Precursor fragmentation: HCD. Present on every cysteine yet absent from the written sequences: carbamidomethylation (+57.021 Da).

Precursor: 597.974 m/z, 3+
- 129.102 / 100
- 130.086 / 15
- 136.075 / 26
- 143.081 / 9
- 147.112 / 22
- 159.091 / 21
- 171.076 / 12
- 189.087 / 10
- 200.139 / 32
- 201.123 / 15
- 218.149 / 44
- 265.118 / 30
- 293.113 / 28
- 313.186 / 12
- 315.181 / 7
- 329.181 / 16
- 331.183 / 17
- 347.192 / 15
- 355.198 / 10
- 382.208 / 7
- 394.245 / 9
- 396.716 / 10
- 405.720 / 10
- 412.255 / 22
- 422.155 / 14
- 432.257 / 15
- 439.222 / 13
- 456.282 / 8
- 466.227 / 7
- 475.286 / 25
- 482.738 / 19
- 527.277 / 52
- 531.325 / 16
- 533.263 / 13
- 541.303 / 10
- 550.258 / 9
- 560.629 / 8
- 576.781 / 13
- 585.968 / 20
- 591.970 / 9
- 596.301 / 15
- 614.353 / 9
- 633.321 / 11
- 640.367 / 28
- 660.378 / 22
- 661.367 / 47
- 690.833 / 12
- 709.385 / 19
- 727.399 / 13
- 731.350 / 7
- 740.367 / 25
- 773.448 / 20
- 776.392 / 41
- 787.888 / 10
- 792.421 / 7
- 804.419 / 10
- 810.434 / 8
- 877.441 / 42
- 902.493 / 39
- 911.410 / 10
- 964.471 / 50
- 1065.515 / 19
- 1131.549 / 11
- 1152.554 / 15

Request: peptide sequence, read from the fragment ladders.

Precursor m/z = 597.974, charge = 3+, neutral mass = 1790.900 Da.

From the C-terminus, the y series, with water plus one proton (19.018) as its origin:
y1 147.112: +128.094 = K
y2 218.149: +71.037 = A
y3 347.192: +129.043 = E
y4 475.286: +128.094 = K
y5 661.367: +186.081 = W
y6 776.392: +115.025 = D
y7 877.441: +101.049 = T
y8 964.471: +87.030 = S
y9 1065.515: +101.044 = T
y10 1152.554: +87.039 = S
Whole peptide (MH+) minus the last y ion: 639.35 = residues not identified by this step

b fragments, read from the N-terminus, starting with one proton (1.007):
b ion 313.186: +312.179 = residues not identified by this step
b ion 412.255: +99.069 = V
b ion 527.277: +115.022 = D
b ion 640.367: +113.090 = L/I
b ion 727.399: +87.032 = S
b ion 1131.549: +404.150 = residues not identified by this step

So far the sequence reads [312.179 Da]VDLSTSTDWKEAK, with masses in place of the unread parts. Leu and Ile weigh the same, so both are written L.

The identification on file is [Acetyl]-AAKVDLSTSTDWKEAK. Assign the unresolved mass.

312.179 Da is [Acetyl]-AAK, whose residues add up to 312.180.
The whole peptide comes to 1790.905 Da, against 1790.900 measured.

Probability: 99%
Annotation:
m/z 129.10: y1-H2O
m/z 527.28: b5
m/z 964.47: y8
m/z 661.37: y5
m/z 218.15: y2
m/z 877.44: y7
m/z 776.39: y6
m/z 200.14: y2-H2O
m/z 640.37: b6
m/z 475.29: y4
m/z 740.37: y13²⁺
m/z 147.11: y1
m/z 412.26: b4
m/z 159.09: imm. W
m/z 1065.52: y9
m/z 709.39: b7-H2O
m/z 482.74: y8²⁺
m/z 331.18: y5²⁺
m/z 329.18: y3-H2O
m/z 1152.55: y10
m/z 347.19: y3
m/z 130.09: y1-NH3
m/z 201.12: y2-NH3
m/z 533.26: y9²⁺
m/z 576.78: y10²⁺
m/z 439.22: y7²⁺
m/z 727.40: b7
m/z 690.83: y12²⁺
m/z 313.19: b3
m/z 171.08: internal-ST-H2O
m/z 1131.55: b11
m/z 633.32: y11²⁺
m/z 405.72: b8-H2O²⁺
m/z 804.42: y14²⁺
m/z 787.89: b14²⁺
m/z 355.20: b7-H2O²⁺
m/z 189.09: internal-ST
m/z 591.97: precursor-H2O³⁺
m/z 394.25: b4-H2O
m/z 810.43: b8-H2O
m/z 456.28: internal-KVDL
m/z 315.18: internal-WK